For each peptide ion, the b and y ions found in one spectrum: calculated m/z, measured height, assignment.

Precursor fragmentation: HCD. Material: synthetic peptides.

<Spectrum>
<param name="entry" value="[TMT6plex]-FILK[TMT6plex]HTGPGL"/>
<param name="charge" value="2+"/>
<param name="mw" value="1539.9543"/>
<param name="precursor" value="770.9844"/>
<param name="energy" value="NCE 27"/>
<masses>286.176 343.198 377.239 444.245 490.323 526.327 549.365 581.304 582.869 599.889 603.407 628.400 676.926 705.437 938.562 960.665 1051.646 1097.724 1164.730 1255.793</masses>
<heights>17 7 25 20 25 4 61 27 5 100 16 94 8 35 11 20 14 16 9 4</heights>
<assignment>"y3+" "y4+" "b1+" "y5+" "b2+" "y8++" "b5++" "y6+" "y9++" "b6++" "b3+" "b7++" "b8++" "b9++" "y7+" "b4+" "y8+" "b5+" "y9+" "b7+"</assignment>
</Spectrum>

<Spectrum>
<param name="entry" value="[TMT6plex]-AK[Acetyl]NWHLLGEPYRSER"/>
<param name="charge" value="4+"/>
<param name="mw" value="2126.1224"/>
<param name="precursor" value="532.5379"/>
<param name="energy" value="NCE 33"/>
<masses>175.119 293.182 301.207 386.221 391.194 404.209 452.905 454.751 471.313 497.241 511.293 514.932 553.783 567.835 585.356 596.345 609.648 610.325 651.678 660.867 678.855 771.435 771.894 807.411 828.916 908.494</masses>
<heights>12 2 2 4 5 51 18 41 6 19 28 2 75 6 27 8 2 100 4 16 27 18 2 2 2 2</heights>
<assignment>"y1+" "b3++" "b1+" "b4++" "y3+" "y6++" "y11+++" "b5++" "b2+" "y8++" "b6++" "y12+++" "y9++" "b7++" "b3+" "b8++" "y14+++" "y10++" "b14+++" "b9++" "y11++" "b4+" "y12++" "y6+" "y13++" "b5+"</assignment>
</Spectrum>

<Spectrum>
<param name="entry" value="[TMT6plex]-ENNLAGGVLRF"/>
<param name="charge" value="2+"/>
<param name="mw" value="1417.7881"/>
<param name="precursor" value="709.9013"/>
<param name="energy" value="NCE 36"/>
<masses>166.086 322.187 359.213 360.214 435.271 473.256 534.340 587.299 591.361 627.362 648.383 700.383 719.420 771.420 828.441 832.504 885.463 946.547 984.531 1060.590 1097.615</masses>
<heights>7 7 38 6 5 20 2 68 5 29 21 52 34 39 23 18 100 15 49 40 23</heights>
<assignment>"y1+" "y2+" "b1+" "y7++" "y3+" "b2+" "y4+" "b3+" "y5+" "b10++" "y6+" "b4+" "y7+" "b5+" "b6+" "y8+" "b7+" "y9+" "b8+" "y10+" "b9+"</assignment>
</Spectrum>

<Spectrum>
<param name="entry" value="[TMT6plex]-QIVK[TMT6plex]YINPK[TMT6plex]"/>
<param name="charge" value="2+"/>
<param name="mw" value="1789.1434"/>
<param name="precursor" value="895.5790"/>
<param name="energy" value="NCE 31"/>
<masses>358.229 376.276 471.313 473.328 570.381 587.371 602.397 659.418 660.426 700.456 716.968 863.519 927.639 1090.703 1203.786 1220.777 1317.829 1319.845 1432.929</masses>
<heights>22 29 20 100 13 33 12 24 9 14 21 43 28 13 38 18 72 16 16</heights>
<assignment>"b1+" "y1+" "b2+" "y2+" "b3+" "y3+" "b6++" "b7++" "y7++" "y4+" "y8++" "y5+" "b4+" "b5+" "b6+" "y6+" "b7+" "y7+" "y8+"</assignment>
</Spectrum>

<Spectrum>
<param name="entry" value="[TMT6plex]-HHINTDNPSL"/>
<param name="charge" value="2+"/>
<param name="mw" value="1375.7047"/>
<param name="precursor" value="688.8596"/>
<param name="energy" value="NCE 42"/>
<masses>110.071 219.134 316.187 367.229 474.248 504.288 531.270 617.372 731.415 947.490 1061.533</masses>
<heights>24 26 34 82 24 100 18 39 11 9 13</heights>
<assignment>"imm(H)" "y2+" "y3+" "b1+" "b6++" "b2+" "b7++" "b3+" "b4+" "b6+" "b7+"</assignment>
</Spectrum>

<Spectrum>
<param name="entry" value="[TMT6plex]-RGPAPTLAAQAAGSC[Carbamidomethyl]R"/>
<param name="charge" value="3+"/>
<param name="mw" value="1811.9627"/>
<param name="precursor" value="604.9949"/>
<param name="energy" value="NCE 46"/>
<masses>175.119 193.639 222.150 270.676 306.195 335.150 354.721 386.271 405.245 422.182 443.293 461.787 479.203 497.306 532.824 540.346 550.240 596.854 611.383 621.277 632.372 708.435 749.336 809.483 820.373 891.410 922.567 993.604 1004.494 1064.641 1105.542 1202.595 1273.632</masses>
<heights>58 7 11 9 27 15 38 25 100 12 7 80 46 73 22 12 67 21 28 75 5 4 33 39 45 42 14 13 9 9 4 5 2</heights>
<assignment>"y1+" "b1++" "b2++" "b3++" "b4++" "y2+" "b5++" "b1+" "b6++" "y3+" "b2+" "b7++" "y4+" "b8++" "b9++" "b3+" "y5+" "b10++" "b4+" "y6+" "b11++" "b5+" "y7+" "b6+" "y8+" "y9+" "b7+" "b8+" "y10+" "b9+" "y11+" "y12+" "y13+"</assignment>
</Spectrum>

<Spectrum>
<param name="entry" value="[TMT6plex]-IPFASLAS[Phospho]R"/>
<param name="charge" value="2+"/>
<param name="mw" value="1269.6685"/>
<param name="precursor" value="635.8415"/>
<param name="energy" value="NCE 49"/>
<masses>175.119 343.254 440.307 587.375 658.413 745.445</masses>
<heights>27 100 5 17 16 13</heights>
<assignment>"y1+" "b1+" "b2+" "b3+" "b4+" "b5+"</assignment>
</Spectrum>

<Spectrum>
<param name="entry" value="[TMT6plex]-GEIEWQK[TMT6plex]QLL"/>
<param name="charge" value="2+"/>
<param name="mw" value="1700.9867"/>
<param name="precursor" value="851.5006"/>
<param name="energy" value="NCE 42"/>
<masses>132.102 287.192 416.234 529.318 658.361 665.382 729.411 730.502 785.953 844.440 858.561 972.499 1044.640 1173.683</masses>
<heights>2 21 92 39 100 28 23 22 3 30 10 29 10 12</heights>
<assignment>"y1+" "b1+" "b2+" "b3+" "b4+" "b7++" "b8++" "y4+" "b9++" "b5+" "y5+" "b6+" "y6+" "y7+"</assignment>
</Spectrum>

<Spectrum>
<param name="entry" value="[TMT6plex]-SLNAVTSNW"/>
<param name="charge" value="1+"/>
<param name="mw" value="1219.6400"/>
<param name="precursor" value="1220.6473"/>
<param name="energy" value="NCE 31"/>
<masses>317.202 319.140 430.286 544.329 615.366 714.435 815.482 902.514 1016.557</masses>
<heights>15 2 16 48 100 88 39 19 21</heights>
<assignment>"b1+" "y2+" "b2+" "b3+" "b4+" "b5+" "b6+" "b7+" "b8+"</assignment>
</Spectrum>

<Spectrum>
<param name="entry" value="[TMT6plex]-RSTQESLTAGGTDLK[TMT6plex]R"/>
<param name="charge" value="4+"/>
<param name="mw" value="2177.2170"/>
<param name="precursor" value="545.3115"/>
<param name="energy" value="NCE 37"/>
<masses>175.119 193.639 237.155 266.692 287.679 323.234 351.708 380.748 416.230 459.746 488.293 516.288 523.811 566.812 574.335 602.330 630.877 659.352 668.709 674.393 709.875 738.915 767.389 802.944 831.452 853.468 918.484 975.578 1031.568</masses>
<heights>28 3 4 3 5 100 4 3 33 31 29 19 48 30 89 19 26 18 22 72 3 12 51 4 4 5 10 3 5</heights>
<assignment>"y1+" "b1++" "b2++" "y2++" "b3++" "y3++" "b4++" "y4++" "b5++" "b6++" "y7++" "b7++" "y8++" "b8++" "y9++" "b9++" "y10++" "b11++" "b15+++" "y11++" "b12++" "y12++" "b13++" "y13++" "b5+" "y14++" "b6+" "y7+" "b7+"</assignment>
</Spectrum>